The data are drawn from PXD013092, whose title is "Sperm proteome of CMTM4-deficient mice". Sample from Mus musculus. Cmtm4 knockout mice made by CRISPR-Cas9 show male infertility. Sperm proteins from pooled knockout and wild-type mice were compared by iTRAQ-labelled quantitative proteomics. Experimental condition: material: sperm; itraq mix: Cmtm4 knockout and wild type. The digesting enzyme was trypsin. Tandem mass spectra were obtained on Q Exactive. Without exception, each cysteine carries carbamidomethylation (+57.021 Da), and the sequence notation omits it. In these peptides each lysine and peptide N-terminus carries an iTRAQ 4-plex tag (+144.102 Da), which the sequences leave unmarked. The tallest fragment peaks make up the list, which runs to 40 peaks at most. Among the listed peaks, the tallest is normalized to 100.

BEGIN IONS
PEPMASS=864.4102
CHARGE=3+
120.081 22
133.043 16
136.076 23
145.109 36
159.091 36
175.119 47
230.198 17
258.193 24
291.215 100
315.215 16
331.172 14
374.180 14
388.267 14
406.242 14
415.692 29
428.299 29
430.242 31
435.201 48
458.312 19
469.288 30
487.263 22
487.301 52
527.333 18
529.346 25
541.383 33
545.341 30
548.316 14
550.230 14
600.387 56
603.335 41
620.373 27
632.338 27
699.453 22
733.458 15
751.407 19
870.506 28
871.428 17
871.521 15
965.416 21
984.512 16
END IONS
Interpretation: LVTSPCCIVTSTYGWTAN[Deamidated]MER (probable)
Precursor error: +3.9 ppm | Share of listed intensity explained: 32% | Protein: Heat shock protein HSP 90-alpha (Hsp90aa1, P07901) | Position in protein: 593-613 | Organism: Mus musculus | Observed mass: 2590.209 Da | Residues whose order the peaks leave open: V2-T3, P5-Y13, G14-A17, M19-E20
Fragment assignments: 175.119 [y1]; 435.201 [y3]; 550.230 [y4]; 965.416 [y8]; 258.193 [b1]; 458.312 [b3]; 545.341 [b4]; 527.333 [b4-H2O]; 230.198 [a1]; 133.043 [immonium C(cam)]; 136.076 [immonium Y]; 159.091 [immonium W]; 145.109 [cleaved tag]